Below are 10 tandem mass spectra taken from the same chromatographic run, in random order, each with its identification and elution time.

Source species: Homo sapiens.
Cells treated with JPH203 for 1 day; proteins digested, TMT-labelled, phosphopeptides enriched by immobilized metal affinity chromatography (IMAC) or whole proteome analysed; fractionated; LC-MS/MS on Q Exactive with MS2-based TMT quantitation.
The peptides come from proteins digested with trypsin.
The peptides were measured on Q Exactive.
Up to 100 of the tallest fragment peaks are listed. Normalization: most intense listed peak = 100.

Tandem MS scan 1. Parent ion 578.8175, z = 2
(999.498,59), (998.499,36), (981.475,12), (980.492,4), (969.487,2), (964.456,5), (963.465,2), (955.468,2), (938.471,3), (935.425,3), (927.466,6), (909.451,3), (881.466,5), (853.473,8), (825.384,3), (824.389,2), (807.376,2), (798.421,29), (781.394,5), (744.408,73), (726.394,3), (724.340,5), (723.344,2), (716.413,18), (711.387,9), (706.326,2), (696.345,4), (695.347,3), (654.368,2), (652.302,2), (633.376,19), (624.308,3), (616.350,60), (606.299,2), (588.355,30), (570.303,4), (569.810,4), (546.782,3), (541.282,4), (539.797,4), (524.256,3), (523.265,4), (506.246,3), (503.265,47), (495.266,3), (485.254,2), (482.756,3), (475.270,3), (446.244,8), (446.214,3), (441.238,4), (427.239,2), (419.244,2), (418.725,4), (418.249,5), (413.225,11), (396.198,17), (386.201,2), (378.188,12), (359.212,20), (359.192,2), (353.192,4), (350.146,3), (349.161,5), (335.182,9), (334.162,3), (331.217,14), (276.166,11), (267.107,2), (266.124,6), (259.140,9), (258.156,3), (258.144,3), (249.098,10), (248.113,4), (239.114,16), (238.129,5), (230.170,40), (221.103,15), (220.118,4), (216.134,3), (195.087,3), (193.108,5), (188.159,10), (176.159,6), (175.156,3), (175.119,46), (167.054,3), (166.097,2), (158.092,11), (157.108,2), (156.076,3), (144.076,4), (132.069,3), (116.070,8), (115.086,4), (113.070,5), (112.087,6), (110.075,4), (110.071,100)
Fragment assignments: y1 +R at 175.119; y2 +T at 276.166; y3 +H at 413.225; y4 +Q at 541.282; y5 +L at 654.368; y6 +G at 711.387; y7 +S at 798.421; b1 +[+229.1629]-E at 359.212; b2 +S at 446.244; b3 +G at 503.265; b4 +L at 616.350; b5 +Q at 744.408; b6 +H at 881.466; b6^2+ at 441.238; y1-18 at 157.108; y1-17 at 158.092; y2-18 at 258.156; y2-17 at 259.140; y3-17 at 396.198; y4-17 at 524.256; y7-17 at 781.394; b3-18 at 485.254; b5-18 at 726.394; b7-18^2+ at 482.756; a1 at 331.217; a2 at 418.249; a3 at 475.270; a4 at 588.355; a5 at 716.413; a6 at 853.473; parent-18^2+ at 569.810; parent-17^2+ at 570.303; internal-HT-18 at 221.103; internal-QH-28 at 238.129; internal-HT at 239.114; internal-SGL at 258.144; internal-QH at 266.124; internal-SGLQ at 386.201; H immonium at 110.071; R-17 immonium at 112.087; cleaved tag at 230.170
Sequence: [+229.1629]-ESGLQHTR
Assignment confidence: 0.99
Elution time: 32.9 minutes

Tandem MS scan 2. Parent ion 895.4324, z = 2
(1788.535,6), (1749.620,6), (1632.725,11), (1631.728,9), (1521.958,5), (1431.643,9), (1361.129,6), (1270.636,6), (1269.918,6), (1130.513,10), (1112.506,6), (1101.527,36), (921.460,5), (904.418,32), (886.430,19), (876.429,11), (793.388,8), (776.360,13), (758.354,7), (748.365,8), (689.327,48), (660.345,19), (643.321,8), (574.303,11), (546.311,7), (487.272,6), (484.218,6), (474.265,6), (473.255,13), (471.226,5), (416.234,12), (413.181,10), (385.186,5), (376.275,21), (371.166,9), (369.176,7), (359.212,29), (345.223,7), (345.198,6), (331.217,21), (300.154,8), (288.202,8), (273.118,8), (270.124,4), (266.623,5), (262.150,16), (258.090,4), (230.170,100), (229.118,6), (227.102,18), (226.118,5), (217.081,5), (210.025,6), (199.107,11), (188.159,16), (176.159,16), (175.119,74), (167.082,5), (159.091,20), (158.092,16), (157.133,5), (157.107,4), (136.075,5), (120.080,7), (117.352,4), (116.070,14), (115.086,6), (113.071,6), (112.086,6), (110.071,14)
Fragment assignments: y1 +R at 175.119; y4 +ALD at 474.265; y5 +W at 660.345; y7 +PE at 886.430; y9 +SQ at 1101.527; y13 at 1431.643; b1 +[+229.1629]-E at 359.212; b2 +G at 416.234; b3 +G at 473.255; b4 +T at 574.303; b5 +D at 689.327; b6 +S at 776.360; b7 +Q at 904.418; b9 +PE at 1130.513; y1-18 at 157.107; y1-17 at 158.092; y2-17 at 273.118; y5-17 at 643.321; b6-18 at 758.354; b9-18 at 1112.506; a1 at 331.217; a4 at 546.311; a6 at 748.365; a7 at 876.429; internal-PE-28 at 199.107; internal-TD at 217.081; internal-QP at 226.118; internal-PE at 227.102; internal-LD at 229.118; internal-ALD at 300.154; internal-PEW at 413.181; internal-PEWA at 484.218; R-17 immonium at 112.086; W immonium at 159.091; cleaved tag at 230.170
Sequence: [+229.1629]-EGGTDSQPEWALDR
Assignment confidence: 0.99
Elution time: 79.7 minutes

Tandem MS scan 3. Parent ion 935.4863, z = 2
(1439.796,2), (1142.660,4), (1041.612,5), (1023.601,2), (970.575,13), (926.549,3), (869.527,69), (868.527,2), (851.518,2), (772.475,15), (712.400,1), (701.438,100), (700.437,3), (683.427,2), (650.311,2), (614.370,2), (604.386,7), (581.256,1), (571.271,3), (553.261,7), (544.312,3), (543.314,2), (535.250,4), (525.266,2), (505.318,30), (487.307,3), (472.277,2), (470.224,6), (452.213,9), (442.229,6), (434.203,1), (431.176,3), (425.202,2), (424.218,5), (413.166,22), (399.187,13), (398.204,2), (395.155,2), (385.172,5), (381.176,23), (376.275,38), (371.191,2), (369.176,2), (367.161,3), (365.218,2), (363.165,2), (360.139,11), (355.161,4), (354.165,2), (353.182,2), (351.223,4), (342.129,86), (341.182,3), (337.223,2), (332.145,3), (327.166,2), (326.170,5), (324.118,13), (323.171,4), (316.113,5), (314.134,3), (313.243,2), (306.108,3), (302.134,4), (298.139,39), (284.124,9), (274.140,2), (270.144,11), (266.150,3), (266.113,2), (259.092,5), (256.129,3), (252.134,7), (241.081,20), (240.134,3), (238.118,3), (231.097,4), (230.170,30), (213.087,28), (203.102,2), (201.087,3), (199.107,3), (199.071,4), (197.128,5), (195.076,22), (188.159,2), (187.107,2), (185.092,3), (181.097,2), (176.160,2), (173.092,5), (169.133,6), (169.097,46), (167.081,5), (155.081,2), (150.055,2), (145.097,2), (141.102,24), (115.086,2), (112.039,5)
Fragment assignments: y1 +K[+229.1629] at 376.275; y2 +E at 505.318; y3 +V at 604.386; y4 +P at 701.438; y5 +A at 772.475; y6 +P at 869.527; y7 +T at 970.575; y8 +A at 1041.612; y9 +T at 1142.660; y12 +PAE at 1439.796; b2 +[+42.0106]-SE at 259.092; b3 +T at 360.139; b4 +A at 431.176; y2-18 at 487.307; y4-18 at 683.427; y6-18 at 851.518; y8-18 at 1023.601; b2-18 at 241.081; b3-18 at 342.129; b4-18 at 413.166; b6-18 at 581.256; a2 at 231.097; a3 at 332.145; internal-AP-28 at 141.102; internal-TA-28 at 145.097; internal-TA-18 at 155.081; internal-AP at 169.097; internal-PV-28 at 169.133; internal-TA at 173.092; internal-TP-18 at 181.097; internal-PV at 197.128; internal-TP at 199.107; internal-AE at 201.087; internal-APA at 240.134; internal-TAP-18 at 252.134; internal-TAT-18 at 256.129; internal-PAP at 266.150; internal-TAP at 270.144; internal-TAT at 274.140; internal-ETA-18 at 284.124; internal-PAE at 298.139; internal-ETA at 302.134; internal-PVE at 326.170; internal-TAPA at 341.182; internal-PAPV at 365.218; internal-APAE at 369.176; internal-TATP at 371.191; internal-ETAP at 399.187; internal-PAETA at 470.224; internal-PAETAT at 571.271; cleaved tag at 230.170
Sequence: [+42.0106]-SETAPAETATPAPVEK[+229.1629]
Assignment confidence: 0.99
Elution time: 71.9 minutes

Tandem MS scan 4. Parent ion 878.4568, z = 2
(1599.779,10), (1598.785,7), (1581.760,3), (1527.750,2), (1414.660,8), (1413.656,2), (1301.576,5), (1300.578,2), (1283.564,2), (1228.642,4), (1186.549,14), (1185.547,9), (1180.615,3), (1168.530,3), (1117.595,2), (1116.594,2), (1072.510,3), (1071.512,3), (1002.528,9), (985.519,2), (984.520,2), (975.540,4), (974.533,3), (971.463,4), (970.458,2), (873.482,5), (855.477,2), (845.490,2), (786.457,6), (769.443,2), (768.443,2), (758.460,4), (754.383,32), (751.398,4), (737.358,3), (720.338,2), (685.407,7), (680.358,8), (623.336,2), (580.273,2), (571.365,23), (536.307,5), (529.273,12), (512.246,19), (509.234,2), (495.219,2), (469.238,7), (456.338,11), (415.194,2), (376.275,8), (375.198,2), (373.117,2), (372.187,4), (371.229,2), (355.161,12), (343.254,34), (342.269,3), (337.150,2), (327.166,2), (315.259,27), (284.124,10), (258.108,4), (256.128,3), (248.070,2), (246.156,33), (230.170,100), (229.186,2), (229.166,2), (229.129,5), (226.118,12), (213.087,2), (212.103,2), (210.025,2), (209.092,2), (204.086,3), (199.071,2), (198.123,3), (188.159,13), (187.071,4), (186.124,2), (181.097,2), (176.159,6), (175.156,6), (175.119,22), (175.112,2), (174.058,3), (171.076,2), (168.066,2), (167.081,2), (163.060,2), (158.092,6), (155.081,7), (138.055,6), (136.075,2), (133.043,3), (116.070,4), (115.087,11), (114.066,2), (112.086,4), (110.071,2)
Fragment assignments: y1 +R at 175.119; y2 +A at 246.156; y3 +E at 375.198; y5 +PG at 529.273; y7 +PQ at 754.383; y9 +SE at 970.458; y10 +T at 1071.512; y11 +N at 1185.547; y12 +D at 1300.578; y13 +L at 1413.656; b1 +[+229.1629]-I at 343.254; b2 +L at 456.338; b3 +D at 571.365; b4 +N at 685.407; b5 +T at 786.457; b6 +S at 873.482; b7 +E at 1002.528; y1-17 at 158.092; y2-17 at 229.129; y4-17 at 415.194; y5-17 at 512.246; y7-17 at 737.358; y11-17 at 1168.530; b5-18 at 768.443; b6-18 at 855.477; b7-18 at 984.520; a1 at 315.259; a5 at 758.460; a6 at 845.490; a7 at 974.533; internal-PG at 155.081; internal-GE at 187.071; internal-PQ-28 at 198.123; internal-PQ at 226.118; internal-GEA at 258.108; internal-PGE at 284.124; internal-EPQ-18 at 337.150; internal-EPQ at 355.161; internal-PQPGE at 509.234; internal-PQPGEA at 580.273; R-17 immonium at 112.086; cleaved tag at 230.170; y10 13C at 1072.510
Sequence: [+229.1629]-ILDNTSEPQPGEAR
Assignment confidence: 0.99
Elution time: 70.3 minutes

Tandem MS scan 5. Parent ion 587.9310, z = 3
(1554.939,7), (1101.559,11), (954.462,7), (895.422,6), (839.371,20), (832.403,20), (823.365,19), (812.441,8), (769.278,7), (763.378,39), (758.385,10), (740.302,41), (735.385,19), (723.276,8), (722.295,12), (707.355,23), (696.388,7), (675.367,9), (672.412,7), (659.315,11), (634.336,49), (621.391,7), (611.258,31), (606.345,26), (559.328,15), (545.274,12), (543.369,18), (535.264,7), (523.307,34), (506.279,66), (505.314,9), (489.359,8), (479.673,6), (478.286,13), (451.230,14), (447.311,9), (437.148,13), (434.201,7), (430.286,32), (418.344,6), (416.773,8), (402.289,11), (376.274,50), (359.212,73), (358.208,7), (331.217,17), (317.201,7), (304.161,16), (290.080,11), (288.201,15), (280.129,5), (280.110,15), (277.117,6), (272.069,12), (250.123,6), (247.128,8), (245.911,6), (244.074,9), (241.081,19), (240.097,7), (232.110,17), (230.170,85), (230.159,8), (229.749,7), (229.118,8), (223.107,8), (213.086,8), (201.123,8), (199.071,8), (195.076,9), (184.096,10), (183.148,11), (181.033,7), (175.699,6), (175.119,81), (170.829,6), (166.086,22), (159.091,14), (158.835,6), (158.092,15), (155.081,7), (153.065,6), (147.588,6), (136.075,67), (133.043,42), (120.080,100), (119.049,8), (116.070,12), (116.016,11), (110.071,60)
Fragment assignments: y1 +R at 175.119; y2 +E at 304.161; y3 +F at 451.230; y4 +C[+57.0215] at 611.258; y5 +E at 740.302; y6 +V at 839.371; b1 +[+229.1629]-E at 359.212; b2 +F at 506.279; b3 +Q at 634.336; b4 +E at 763.378; y1-17 at 158.092; y3-17 at 434.201; y5-18 at 722.295; y5-17 at 723.276; a1 at 331.217; a2 at 478.286; a3 at 606.345; a4 at 735.385; internal-EC[+57.0215]F at 437.148; F immonium at 120.080; C(cam) immonium at 133.043; cleaved tag at 230.170
Sequence: [+229.1629]-EFQEC[+57.0215]VEC[+57.0215]FER
Assignment confidence: 0.99
Elution time: 95.4 minutes

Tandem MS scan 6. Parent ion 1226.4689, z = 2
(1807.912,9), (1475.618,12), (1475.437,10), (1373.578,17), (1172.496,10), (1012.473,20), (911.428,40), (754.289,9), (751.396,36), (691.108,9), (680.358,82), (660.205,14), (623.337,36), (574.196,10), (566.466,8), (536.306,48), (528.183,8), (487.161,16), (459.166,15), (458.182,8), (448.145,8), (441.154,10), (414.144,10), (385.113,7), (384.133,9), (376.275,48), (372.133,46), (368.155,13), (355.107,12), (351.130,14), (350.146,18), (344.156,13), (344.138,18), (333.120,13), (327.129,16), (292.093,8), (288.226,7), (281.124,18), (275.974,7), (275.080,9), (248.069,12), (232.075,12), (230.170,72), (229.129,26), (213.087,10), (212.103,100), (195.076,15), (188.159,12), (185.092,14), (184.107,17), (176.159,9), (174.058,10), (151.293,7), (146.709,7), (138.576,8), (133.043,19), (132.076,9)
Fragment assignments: y1 +K[+229.1629] at 376.275; y2 +C[+57.0215] at 536.306; y3 +S at 623.337; y4 +G at 680.358; y5 +A at 751.396; y6 +C[+57.0215] at 911.428; y7 +T at 1012.473; y8 +C[+57.0215] at 1172.496; y11 +GGS at 1373.578; b1 +[+42.0106]-M at 174.058; b5 at 660.205; internal-DPN at 327.129; internal-C[+57.0215]AT at 333.120; internal-PNC[+57.0215] at 372.133; internal-PNC[+57.0215]S at 459.166; internal-DPNC[+57.0215] at 487.161; C(cam) immonium at 133.043; cleaved tag at 230.170
Sequence: [+42.0106]-MDPNC[+57.0215]SC[+57.0215]ATGGSC[+57.0215]TC[+57.0215]AGSC[+57.0215]K[+229.1629]
Assignment confidence: 0.99
Elution time: 65.6 minutes

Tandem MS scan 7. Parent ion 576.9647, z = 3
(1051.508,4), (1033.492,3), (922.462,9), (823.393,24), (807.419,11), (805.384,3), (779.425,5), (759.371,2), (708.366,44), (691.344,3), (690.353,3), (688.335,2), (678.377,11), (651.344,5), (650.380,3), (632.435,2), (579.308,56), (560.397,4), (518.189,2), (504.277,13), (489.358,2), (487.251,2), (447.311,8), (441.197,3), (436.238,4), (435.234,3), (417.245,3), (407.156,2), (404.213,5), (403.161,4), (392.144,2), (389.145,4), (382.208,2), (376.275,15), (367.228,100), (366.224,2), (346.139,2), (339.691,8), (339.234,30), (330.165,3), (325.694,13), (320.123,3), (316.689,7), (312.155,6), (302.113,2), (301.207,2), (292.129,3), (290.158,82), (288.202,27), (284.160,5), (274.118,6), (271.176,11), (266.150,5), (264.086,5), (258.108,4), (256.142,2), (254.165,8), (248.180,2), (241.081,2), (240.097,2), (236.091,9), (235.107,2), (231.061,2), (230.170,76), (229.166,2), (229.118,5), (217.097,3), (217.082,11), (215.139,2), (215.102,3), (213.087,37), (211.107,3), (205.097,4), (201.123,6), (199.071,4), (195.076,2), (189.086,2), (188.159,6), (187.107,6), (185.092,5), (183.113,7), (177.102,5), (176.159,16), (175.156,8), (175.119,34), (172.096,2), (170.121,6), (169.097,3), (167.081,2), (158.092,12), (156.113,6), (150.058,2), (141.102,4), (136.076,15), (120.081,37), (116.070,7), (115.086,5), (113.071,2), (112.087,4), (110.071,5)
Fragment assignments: y1 +R at 175.119; y2 +L at 288.202; y3 +E at 417.245; y4 +S at 504.277; y5 +F at 651.344; y6 +G at 708.366; y7 +D at 823.393; y8 +V at 922.462; y9 +E at 1051.508; b1 +[+229.1629]-H at 367.228; b3 +PD at 579.308; b3^2+ at 290.158; b4 +V at 678.377; b4^2+ at 339.691; b5 +E at 807.419; b5^2+ at 404.213; y1-17 at 158.092; y2-17 at 271.176; y4-17 at 487.251; y6-18 at 690.353; y6-17 at 691.344; y7-18 at 805.384; y9-18 at 1033.492; a1 at 339.234; a4 at 650.380; a5 at 779.425; internal-GF-28 at 177.102; internal-PD-28 at 185.092; internal-DV-28 at 187.107; internal-SE-28 at 189.086; internal-SE-18 at 199.071; internal-VE-28 at 201.123; internal-GF at 205.097; internal-VE-18 at 211.107; internal-PD at 213.087; internal-DV at 215.102; internal-SE at 217.082; internal-FS-18 at 217.097; internal-VE at 229.118; internal-FS at 235.107; internal-GFS-18 at 274.118; internal-GFS at 292.129; internal-PDV at 312.155; internal-DGF at 320.123; internal-SEL at 330.165; internal-DGFS at 407.156; internal-PDVE at 441.197; H immonium at 110.071; R-17 immonium at 112.087; F immonium at 120.081; cleaved tag at 230.170
Sequence: [+229.1629]-HPDVEVDGFSELR
Assignment confidence: 0.99
Elution time: 86.8 minutes

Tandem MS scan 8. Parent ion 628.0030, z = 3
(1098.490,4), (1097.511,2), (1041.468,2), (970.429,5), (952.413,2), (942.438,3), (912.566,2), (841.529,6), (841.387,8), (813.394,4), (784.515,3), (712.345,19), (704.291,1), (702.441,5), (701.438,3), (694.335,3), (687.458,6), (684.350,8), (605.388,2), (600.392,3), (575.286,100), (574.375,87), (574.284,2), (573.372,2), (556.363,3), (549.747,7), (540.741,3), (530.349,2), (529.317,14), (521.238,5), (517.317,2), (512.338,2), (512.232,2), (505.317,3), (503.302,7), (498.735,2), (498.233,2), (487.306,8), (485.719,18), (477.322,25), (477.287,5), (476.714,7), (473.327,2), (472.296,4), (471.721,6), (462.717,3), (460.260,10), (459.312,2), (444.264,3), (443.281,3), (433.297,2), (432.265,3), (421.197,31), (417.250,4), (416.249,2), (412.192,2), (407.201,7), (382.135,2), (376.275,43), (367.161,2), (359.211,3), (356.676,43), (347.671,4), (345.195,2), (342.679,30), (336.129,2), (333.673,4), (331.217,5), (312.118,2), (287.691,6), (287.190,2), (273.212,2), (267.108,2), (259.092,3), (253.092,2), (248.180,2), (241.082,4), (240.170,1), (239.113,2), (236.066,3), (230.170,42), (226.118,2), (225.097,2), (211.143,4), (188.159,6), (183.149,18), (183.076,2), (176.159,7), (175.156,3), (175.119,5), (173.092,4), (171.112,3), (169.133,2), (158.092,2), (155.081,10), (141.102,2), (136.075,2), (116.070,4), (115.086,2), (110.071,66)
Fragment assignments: y1 +K[+229.1629] at 376.275; y2 +T at 477.322; y3 +P at 574.375; y3^2+ at 287.691; y4 +L at 687.458; y5 +P at 784.515; y6 +G at 841.529; y7 +A at 912.566; b1 +[+229.1629]-T at 331.217; b2 +E at 460.260; b3 +D at 575.286; b4 +H at 712.345; b4^2+ at 356.676; b5 +E at 841.387; b5^2+ at 421.197; b6 +E at 970.429; b6^2+ at 485.719; b7 +A at 1041.468; b7^2+ at 521.238; b8 +G at 1098.490; b8^2+ at 549.747; y2-18 at 459.312; y3-18 at 556.363; b4-18 at 694.335; b4-18^2+ at 347.671; b5-18^2+ at 412.192; b6-18 at 952.413; b6-18^2+ at 476.714; b7-18^2+ at 512.232; b8-18^2+ at 540.741; a2 at 432.265; a4 at 684.350; a5 at 813.394; a6 at 942.438; internal-GP at 155.081; internal-PL-28 at 183.149; internal-PL at 211.143; internal-DH-28 at 225.097; internal-AGP at 226.118; internal-HE-28 at 239.113; internal-EE-18 at 241.082; internal-DH at 253.092; internal-EE at 259.092; internal-HE at 267.108; internal-EDH at 382.135; H immonium at 110.071; cleaved tag at 230.170
Sequence: [+229.1629]-TEDHEEAGPLPTK[+229.1629]
Assignment confidence: 0.99
Elution time: 61.5 minutes

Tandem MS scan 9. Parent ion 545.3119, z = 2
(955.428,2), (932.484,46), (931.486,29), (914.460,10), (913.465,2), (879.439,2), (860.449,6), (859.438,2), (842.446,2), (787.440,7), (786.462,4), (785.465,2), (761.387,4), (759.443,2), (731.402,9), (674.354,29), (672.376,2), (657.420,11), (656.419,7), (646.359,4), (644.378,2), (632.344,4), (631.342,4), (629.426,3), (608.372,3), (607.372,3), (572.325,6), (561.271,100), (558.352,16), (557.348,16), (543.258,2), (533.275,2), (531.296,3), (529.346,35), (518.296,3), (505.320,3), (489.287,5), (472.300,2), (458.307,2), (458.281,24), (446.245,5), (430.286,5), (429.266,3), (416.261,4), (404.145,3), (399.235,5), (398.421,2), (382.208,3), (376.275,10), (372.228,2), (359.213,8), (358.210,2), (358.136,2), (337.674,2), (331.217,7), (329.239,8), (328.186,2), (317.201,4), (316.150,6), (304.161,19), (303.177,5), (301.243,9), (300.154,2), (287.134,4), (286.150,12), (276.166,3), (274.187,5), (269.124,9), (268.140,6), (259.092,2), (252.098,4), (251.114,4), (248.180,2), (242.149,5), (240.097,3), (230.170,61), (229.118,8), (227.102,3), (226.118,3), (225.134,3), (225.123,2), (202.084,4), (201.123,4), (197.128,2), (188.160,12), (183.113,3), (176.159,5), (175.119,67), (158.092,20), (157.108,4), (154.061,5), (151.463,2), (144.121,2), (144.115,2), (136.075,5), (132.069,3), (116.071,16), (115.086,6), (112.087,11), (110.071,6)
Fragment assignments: y1 +R at 175.119; y2 +Q at 303.177; y3 +L at 416.261; y4 +I at 529.346; y5 +D at 644.378; y6 +S at 731.402; b1 +[+229.1629]-E at 359.213; b2 +S at 446.245; b3 +D at 561.271; b4 +I at 674.354; b5 +L at 787.440; y1-18 at 157.108; y1-17 at 158.092; y2-17 at 286.150; y3-17 at 399.235; b3-18 at 543.258; a1 at 331.217; a3 at 533.275; a4 at 646.359; a5 at 759.443; internal-SDI at 316.150; R-17 immonium at 112.087; cleaved tag at 230.170
Sequence: [+229.1629]-ESDILQR
Assignment confidence: 0.90
Elution time: 58.9 minutes

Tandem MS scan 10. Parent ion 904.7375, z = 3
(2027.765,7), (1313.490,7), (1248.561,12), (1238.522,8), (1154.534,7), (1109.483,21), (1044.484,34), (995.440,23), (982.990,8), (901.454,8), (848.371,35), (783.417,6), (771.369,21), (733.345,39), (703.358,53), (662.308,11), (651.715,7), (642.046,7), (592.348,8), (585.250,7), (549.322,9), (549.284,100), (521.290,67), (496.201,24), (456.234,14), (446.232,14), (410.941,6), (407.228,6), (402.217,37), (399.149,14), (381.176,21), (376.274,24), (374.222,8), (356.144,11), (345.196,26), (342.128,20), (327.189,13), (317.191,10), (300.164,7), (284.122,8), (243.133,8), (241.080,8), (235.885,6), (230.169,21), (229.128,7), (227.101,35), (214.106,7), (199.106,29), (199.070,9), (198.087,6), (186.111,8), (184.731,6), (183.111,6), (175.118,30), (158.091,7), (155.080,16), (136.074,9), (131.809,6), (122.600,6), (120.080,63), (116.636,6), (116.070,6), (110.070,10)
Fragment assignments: y1 +R at 175.118; y3 +AA at 317.191; y4 +E at 446.232; y6 +SE at 662.308; y7 +A at 733.345; y8 +D at 848.371; y9 +F at 995.440; y10 +N at 1109.483; y11 +E at 1238.522; b1 +[+229.1629]-D at 345.196; b2 +G at 402.217; b3 +F at 549.284; b5 +PG at 703.358; b8 +PED at 1044.484; b10 +FG at 1248.561; y1-17 at 158.091; y2-17 at 229.128; y3-17 at 300.164; a2 at 374.222; a3 at 521.290; internal-PG at 155.080; internal-PE-28 at 199.106; internal-PE at 227.101; internal-GPE at 284.122; internal-PED at 342.128; internal-PEE at 356.144; internal-PGPE at 381.176; internal-GPED at 399.149; internal-PGPED at 496.201; F immonium at 120.080; cleaved tag at 230.169
Sequence: [+229.1629]-DGFPGPEDFGPEENFDASEEAAR
Assignment confidence: 0.99
Elution time: 111.2 minutes